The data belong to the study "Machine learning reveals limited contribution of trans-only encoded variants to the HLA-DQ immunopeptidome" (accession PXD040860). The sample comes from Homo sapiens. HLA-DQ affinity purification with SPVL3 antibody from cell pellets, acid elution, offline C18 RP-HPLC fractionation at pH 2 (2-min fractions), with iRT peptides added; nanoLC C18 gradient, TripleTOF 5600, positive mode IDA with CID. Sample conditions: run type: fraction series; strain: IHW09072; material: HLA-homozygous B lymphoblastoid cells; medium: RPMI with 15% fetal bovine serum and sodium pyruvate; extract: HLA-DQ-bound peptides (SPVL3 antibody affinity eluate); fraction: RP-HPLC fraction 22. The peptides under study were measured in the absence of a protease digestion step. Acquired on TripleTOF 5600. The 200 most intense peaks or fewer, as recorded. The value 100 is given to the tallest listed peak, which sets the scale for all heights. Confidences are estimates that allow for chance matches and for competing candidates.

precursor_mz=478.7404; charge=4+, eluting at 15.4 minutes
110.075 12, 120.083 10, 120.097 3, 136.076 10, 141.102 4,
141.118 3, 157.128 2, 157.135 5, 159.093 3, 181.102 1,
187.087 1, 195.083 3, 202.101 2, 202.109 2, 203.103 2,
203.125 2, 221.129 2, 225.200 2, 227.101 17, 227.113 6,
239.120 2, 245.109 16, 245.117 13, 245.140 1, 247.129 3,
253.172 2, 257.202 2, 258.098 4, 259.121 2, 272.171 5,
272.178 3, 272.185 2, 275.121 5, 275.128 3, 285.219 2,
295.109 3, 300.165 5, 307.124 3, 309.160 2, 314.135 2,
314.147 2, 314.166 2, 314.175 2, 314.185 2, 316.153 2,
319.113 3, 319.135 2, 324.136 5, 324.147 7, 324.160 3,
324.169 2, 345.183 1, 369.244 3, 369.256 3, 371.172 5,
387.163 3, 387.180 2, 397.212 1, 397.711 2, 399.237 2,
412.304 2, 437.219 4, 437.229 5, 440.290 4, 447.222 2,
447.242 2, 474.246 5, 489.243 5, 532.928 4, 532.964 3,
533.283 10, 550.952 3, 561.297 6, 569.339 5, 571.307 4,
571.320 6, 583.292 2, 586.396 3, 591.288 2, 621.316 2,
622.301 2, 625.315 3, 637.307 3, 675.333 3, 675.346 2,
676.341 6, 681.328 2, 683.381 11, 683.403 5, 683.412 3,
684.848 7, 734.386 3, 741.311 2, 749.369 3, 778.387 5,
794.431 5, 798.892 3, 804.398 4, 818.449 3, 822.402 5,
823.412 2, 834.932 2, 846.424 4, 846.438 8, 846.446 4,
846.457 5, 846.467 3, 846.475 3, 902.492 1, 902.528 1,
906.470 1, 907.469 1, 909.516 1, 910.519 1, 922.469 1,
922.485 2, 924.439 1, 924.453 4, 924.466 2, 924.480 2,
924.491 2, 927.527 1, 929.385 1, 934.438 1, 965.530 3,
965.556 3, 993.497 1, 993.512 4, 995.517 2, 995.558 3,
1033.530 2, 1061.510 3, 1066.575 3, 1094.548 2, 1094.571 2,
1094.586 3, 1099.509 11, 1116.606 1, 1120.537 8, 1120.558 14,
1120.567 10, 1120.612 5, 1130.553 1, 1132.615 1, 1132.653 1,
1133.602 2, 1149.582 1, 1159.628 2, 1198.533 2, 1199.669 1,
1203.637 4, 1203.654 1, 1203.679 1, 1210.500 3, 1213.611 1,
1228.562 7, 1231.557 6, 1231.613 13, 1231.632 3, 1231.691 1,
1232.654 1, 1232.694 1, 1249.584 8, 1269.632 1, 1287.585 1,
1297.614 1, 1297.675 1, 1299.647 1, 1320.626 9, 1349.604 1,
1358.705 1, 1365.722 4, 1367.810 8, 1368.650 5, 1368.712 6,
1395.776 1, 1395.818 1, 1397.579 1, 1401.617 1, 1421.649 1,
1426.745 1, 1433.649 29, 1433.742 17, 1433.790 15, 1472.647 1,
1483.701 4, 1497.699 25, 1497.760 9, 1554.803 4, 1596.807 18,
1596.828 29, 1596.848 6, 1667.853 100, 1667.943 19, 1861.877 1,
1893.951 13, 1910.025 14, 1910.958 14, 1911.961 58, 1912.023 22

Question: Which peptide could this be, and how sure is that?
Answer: IWHHTFYNELRVAPE
Confidence in the match: high, 99%

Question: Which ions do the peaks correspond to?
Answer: 120.083 (immonium F), 136.076 (immonium Y), 159.093 (immonium W), 227.101 (y2-H2O), 245.117 (y2), 272.178 (a2), 300.165 (b2), 316.153 (y3), 397.212 (y4-H2O), 399.237 (int ELR), 437.229 (b3), 474.246 (precursor-H2O 4+), 571.320 (y5), 675.333 (b5), 749.369 (b11 2+), 798.892 (b12 2+), 804.398 (b6-H2O), 822.402 (b6), 823.412 (b6 isotope), 1099.509 (b8), 1228.562 (b9), 1497.760 (b11), 1596.807 (b12), 1667.853 (b13), 1911.961 (precursor)

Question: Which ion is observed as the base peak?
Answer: The ion b13 accounts for m/z 1667.853: the first 13 residues (IWHHTFYNELRVA), charge 1+.